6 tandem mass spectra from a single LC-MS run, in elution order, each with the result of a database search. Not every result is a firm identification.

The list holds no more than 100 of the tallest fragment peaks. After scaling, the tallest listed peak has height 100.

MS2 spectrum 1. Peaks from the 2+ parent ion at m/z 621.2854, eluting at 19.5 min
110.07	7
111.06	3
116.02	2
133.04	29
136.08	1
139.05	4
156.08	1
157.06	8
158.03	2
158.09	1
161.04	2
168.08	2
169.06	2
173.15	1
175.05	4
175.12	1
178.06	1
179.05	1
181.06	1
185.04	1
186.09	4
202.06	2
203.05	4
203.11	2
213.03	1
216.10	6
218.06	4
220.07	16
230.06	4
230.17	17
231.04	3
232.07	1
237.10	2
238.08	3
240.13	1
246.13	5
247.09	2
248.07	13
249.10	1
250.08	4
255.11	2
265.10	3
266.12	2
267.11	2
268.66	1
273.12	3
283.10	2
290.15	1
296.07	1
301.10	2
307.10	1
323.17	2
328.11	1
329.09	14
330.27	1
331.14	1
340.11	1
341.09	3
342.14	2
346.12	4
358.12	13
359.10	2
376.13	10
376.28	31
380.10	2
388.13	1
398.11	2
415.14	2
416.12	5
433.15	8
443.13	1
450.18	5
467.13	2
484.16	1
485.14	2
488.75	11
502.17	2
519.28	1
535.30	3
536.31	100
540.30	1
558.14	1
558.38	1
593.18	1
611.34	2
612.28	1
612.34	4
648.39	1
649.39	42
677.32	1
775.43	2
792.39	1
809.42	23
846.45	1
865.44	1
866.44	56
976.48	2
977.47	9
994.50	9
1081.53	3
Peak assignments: [(133.04, "a1"), (158.09, "internal-QG-CO"), (186.09, "internal-QG"), (216.10, "internal-SQ"), (218.06, "internal-GC(+57.02)"), (220.07, "a2"), (230.06, "b2-H2O"), (230.17, "cleaved tag"), (248.07, "b2"), (255.11, "internal-SQG-H2O"), (273.12, "internal-SQG"), (331.14, "internal-GC(+57.02)I"), (346.12, "internal-QGC(+57.02)"), (358.12, "b3-H2O"), (359.10, "b3-NH3"), (376.13, "b3"), (376.28, "y1"), (415.14, "b4-H2O"), (416.12, "b4-NH3"), (433.15, "b4"), (519.28, "y2-NH3"), (536.31, "y2"), (593.18, "b5"), (612.28, "parent-H2O 2+"), (649.39, "y3"), (792.39, "y4-NH3"), (809.42, "y4"), (866.44, "y5"), (977.47, "y6-NH3"), (994.50, "y6"), (1081.53, "y7")]
Likeliest peptide: C(+57.02)SQGC(+57.02)IC(+57.02)K(+229.16)
Estimated confidence: confident
Matched intensity: 71%
Taxon: Mus musculus

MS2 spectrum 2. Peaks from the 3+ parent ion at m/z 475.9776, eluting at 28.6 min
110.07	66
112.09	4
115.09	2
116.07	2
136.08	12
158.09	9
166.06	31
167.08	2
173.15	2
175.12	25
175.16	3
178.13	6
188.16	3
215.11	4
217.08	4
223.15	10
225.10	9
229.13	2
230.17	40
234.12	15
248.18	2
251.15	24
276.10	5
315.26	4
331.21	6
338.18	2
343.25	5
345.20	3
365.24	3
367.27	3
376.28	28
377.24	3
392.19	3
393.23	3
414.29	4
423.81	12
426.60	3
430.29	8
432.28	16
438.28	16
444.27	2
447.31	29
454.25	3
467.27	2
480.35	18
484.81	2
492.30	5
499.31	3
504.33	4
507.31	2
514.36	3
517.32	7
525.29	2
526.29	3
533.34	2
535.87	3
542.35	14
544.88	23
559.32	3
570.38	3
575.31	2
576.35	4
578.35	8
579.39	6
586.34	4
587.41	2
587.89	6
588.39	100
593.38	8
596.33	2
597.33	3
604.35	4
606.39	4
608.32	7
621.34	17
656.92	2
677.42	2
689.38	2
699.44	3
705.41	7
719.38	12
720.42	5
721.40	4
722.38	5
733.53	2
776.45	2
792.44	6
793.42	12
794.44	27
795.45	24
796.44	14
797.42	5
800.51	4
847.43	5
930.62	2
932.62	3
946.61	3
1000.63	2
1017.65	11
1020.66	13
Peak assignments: [(110.07, "imm. H"), (223.15, "a2"), (230.17, "cleaved tag"), (251.15, "b2"), (338.18, "b3"), (367.27, "y2 2+"), (376.28, "y1"), (423.81, "y3 2+"), (438.28, "y7 3+"), (480.35, "y4 2+"), (517.32, "b7-NH3 2+"), (535.87, "y5-H2O 2+"), (544.88, "y5 2+"), (579.39, "y6-H2O 2+"), (588.39, "y6 2+"), (656.92, "y7 2+"), (733.53, "y2")]
Likeliest peptide: IHSEILK(+229.16)K(+229.16)
Estimated confidence: confident
Matched intensity: 41%

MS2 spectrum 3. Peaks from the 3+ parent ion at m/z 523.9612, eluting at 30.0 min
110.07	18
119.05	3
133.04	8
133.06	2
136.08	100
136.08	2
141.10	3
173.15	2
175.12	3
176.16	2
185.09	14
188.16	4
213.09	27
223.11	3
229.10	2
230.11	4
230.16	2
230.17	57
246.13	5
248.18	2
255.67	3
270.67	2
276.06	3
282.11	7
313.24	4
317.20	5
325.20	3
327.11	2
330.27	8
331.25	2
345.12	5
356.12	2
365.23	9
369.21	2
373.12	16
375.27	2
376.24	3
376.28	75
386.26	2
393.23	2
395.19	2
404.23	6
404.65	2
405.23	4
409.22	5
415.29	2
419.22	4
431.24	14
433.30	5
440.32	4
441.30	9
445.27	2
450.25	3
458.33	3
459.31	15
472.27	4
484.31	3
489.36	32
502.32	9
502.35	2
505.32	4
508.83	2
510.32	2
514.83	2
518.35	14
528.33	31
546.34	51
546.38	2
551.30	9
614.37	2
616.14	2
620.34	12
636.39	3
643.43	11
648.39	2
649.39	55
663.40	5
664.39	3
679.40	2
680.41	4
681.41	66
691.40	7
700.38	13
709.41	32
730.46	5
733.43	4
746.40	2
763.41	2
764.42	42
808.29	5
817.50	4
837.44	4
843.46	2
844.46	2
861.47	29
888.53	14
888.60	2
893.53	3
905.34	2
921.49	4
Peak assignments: [(133.04, "imm. C(cam)"), (136.08, "imm. Y"), (185.09, "internal-PD-CO"), (213.09, "internal-PD"), (230.16, "b2 2+"), (230.17, "cleaved tag"), (276.06, "internal-DC(+57.02)"), (325.20, "y3 2+"), (330.27, "a1"), (373.12, "internal-PDC(+57.02)"), (376.28, "y1"), (431.24, "y5 2+"), (441.30, "b2-H2O"), (459.31, "b2"), (489.36, "y2"), (518.35, "a3"), (528.33, "b3-H2O"), (546.34, "b3"), (649.39, "y3"), (681.41, "a4"), (691.40, "b4-H2O"), (709.41, "b4"), (746.40, "y4-H2O"), (764.42, "y4"), (843.46, "y5-H2O"), (861.47, "y5"), (921.49, "b6")]
Likeliest peptide: K(+229.16)TSYPDC(+57.02)IK(+229.16)
Estimated confidence: probable
Other candidates: (+229.16)-KTSYPDC(+57.02)IK(+229.16) - unlikely
The peaks do not settle the modification site.
Matched intensity: 71%

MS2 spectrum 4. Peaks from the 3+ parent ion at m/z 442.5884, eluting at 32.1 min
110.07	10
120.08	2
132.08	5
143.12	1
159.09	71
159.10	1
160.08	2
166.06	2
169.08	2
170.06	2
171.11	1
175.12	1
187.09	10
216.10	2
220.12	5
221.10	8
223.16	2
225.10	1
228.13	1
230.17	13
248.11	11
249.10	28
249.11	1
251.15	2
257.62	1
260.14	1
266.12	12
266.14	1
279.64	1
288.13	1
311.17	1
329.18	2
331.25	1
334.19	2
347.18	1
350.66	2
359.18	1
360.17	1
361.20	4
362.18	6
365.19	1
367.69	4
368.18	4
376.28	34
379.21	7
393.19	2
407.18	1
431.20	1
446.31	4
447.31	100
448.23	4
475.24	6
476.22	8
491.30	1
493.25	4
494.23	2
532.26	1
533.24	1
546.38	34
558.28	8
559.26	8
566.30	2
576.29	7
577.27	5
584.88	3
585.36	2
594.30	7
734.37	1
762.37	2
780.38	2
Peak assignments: [(110.07, "imm. H"), (143.12, "internal-VA-CO"), (159.09, "imm. W"), (171.11, "internal-VA"), (216.10, "internal-NT"), (223.16, "internal-HI-CO"), (228.13, "internal-IN"), (230.17, "cleaved tag"), (248.11, "b2-H2O"), (249.10, "b2-NH3"), (251.15, "internal-HI"), (260.14, "internal-TW-CO"), (266.12, "b2"), (288.13, "internal-TW"), (311.17, "internal-INT-H2O"), (329.18, "internal-INT"), (361.20, "b3-H2O"), (362.18, "b3-NH3"), (365.19, "internal-HIN"), (376.28, "y1"), (379.21, "b3"), (447.31, "y2"), (475.24, "b4-H2O"), (476.22, "b4-NH3"), (493.25, "b4"), (546.38, "y3"), (566.30, "a5"), (576.29, "b5-H2O"), (577.27, "b5-NH3"), (594.30, "b5"), (762.37, "b6-H2O"), (780.38, "b6")]
Likeliest peptide: QHINTWVAK(+229.16)
Estimated confidence: confident
Matched intensity: 79%

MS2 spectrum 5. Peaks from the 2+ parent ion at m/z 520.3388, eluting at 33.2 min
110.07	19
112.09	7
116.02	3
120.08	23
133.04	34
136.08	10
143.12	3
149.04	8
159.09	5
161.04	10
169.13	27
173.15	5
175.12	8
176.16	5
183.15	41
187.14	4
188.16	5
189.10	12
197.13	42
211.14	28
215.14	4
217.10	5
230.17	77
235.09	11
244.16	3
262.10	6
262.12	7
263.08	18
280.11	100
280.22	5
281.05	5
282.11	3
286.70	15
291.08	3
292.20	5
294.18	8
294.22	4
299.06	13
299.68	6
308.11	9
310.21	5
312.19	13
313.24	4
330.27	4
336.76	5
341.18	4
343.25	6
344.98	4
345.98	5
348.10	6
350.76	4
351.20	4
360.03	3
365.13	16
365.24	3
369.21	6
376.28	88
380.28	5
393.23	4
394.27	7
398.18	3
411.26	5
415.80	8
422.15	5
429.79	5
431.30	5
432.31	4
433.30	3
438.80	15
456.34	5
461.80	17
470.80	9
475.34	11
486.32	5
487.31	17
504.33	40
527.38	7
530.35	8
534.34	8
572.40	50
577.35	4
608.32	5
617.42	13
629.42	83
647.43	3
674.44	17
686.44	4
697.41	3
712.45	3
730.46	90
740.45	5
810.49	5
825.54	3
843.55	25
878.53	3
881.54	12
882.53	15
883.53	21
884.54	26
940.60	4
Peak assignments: [(169.13, "a2"), (197.13, "b2"), (230.17, "cleaved tag"), (292.20, "b3-H2O"), (294.18, "internal-PLT-H2O"), (310.21, "b3"), (312.19, "internal-PLT"), (369.21, "internal-PLTG"), (376.28, "y1"), (411.26, "b4"), (461.80, "y7-H2O 2+"), (470.80, "y7 2+"), (475.34, "y2"), (572.40, "y3"), (629.42, "y4"), (712.45, "y5-H2O"), (730.46, "y5"), (825.54, "y6-H2O"), (843.55, "y6"), (940.60, "y7")]
Likeliest peptide: VPLTGPVK(+229.16)
Estimated confidence: confident
Matched intensity: 41%
Taxon: Mus musculus

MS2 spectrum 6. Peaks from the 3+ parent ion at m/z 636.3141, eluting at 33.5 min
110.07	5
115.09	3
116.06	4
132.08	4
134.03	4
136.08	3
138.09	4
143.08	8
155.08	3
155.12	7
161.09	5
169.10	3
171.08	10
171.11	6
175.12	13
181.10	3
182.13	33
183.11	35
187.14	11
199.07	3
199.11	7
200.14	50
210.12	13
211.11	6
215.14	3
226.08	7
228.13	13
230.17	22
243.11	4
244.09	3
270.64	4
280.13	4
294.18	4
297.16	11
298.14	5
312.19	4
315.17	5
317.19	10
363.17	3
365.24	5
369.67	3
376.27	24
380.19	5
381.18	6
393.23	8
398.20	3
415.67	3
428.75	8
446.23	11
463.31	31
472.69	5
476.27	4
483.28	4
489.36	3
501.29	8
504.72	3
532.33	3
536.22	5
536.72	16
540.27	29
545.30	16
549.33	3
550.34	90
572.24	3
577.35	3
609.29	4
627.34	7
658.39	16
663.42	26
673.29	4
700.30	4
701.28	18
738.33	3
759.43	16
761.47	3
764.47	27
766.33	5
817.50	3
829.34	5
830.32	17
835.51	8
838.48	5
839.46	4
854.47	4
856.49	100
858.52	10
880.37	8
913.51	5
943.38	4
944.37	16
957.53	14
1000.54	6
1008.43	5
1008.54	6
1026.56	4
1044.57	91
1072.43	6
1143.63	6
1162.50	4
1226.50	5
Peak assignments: [(136.08, "imm. Y"), (230.17, "cleaved tag"), (365.24, "a1"), (376.27, "y1"), (393.23, "b1"), (463.31, "y2"), (476.27, "b2-CH4SO"), (532.33, "y3-H2O"), (540.27, "b2"), (550.34, "y3"), (663.42, "y4"), (700.30, "b3"), (764.47, "y5"), (817.50, "y6-H2O"), (829.34, "b4"), (835.51, "y6"), (880.37, "b5-CH4SO"), (944.37, "b5"), (1008.43, "b6-CH4SO"), (1072.43, "b6"), (1226.50, "b8-H2O")]
Likeliest peptide: (+229.16)-YM(+15.99)C(+57.02)EN(+0.98)QATISSK(+229.16)
Estimated confidence: likely

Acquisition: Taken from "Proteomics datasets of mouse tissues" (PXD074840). The sample was taken from Mus musculus. The digesting enzyme was trypsin. Which instrument and fragmentation? Orbitrap Exploris 240 and HCD.